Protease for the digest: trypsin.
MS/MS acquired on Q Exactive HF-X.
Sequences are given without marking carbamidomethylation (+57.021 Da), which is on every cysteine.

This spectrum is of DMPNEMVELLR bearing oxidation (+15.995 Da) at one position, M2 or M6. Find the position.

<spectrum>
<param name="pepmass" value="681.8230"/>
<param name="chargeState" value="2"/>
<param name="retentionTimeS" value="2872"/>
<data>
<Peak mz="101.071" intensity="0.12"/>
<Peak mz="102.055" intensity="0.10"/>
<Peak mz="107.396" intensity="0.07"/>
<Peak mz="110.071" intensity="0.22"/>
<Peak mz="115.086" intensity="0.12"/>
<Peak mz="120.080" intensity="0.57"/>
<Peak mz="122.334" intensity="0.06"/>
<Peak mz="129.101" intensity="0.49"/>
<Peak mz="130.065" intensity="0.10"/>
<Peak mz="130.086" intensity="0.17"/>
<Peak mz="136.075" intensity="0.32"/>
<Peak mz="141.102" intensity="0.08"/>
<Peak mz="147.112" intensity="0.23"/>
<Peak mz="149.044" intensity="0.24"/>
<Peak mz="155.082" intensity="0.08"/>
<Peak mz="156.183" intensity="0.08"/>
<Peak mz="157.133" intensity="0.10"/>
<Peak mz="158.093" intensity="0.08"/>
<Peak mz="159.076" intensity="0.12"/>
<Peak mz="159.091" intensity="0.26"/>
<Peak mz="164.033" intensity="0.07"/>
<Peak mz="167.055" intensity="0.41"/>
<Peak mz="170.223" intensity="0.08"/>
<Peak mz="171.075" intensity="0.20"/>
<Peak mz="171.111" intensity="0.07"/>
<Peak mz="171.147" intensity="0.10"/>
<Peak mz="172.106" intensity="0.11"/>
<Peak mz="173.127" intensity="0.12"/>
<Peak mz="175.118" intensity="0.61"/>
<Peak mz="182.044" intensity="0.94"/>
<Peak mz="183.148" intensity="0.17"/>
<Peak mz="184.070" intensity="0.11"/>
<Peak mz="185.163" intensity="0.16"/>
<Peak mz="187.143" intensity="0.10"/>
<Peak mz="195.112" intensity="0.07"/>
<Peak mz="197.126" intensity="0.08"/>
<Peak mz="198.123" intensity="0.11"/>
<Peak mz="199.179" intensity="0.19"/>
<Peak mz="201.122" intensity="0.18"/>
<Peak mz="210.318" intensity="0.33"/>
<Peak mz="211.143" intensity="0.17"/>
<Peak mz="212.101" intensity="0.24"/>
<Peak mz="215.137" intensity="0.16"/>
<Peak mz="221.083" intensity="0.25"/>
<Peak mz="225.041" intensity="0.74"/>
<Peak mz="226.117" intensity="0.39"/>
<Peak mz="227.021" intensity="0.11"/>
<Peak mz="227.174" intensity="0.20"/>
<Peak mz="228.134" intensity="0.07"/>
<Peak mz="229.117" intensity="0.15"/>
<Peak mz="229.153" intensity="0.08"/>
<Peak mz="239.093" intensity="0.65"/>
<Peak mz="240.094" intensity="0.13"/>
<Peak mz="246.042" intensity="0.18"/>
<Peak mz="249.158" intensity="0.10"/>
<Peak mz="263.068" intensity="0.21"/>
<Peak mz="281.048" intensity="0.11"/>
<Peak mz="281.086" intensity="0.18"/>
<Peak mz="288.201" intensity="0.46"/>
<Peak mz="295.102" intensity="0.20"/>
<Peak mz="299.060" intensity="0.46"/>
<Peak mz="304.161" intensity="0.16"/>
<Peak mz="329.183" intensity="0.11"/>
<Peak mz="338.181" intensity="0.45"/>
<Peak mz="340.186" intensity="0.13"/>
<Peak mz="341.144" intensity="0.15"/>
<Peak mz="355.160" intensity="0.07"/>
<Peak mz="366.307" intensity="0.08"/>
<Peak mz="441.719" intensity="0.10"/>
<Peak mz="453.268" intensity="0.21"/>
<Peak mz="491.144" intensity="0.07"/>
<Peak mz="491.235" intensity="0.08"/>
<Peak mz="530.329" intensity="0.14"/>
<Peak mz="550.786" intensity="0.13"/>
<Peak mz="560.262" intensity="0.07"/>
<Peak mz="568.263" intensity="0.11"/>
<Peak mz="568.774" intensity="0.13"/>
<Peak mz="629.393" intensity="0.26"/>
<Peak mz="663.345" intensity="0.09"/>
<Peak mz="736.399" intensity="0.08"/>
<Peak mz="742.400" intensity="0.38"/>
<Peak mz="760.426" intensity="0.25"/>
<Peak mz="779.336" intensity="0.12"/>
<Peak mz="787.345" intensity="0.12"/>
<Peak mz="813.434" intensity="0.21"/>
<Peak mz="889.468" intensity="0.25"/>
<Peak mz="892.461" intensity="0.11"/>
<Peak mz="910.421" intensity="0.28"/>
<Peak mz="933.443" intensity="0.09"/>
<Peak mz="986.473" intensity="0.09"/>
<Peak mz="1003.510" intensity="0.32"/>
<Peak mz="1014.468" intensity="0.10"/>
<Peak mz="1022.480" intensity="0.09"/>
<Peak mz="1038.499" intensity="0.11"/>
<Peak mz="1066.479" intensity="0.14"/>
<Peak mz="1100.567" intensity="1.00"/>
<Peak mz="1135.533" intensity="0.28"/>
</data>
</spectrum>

M2 accounts for y7 at 889.468, y8 at 1003.510 and y9 at 1100.567, which M6 cannot do. The position is M2, as in DM(+15.99)PNEMVELLR.

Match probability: 99%
Assignments: 1100.567 = y9, 175.118 = y1, 288.201 = y2, 1003.510 = y8, 629.393 = y5, 889.468 = y7, 760.426 = y6, 263.068 = b2, 530.329 = y4, 550.786 = y9²⁺, 102.055 = immonium E, 986.473 = y8-NH3, 158.093 = y1-NH3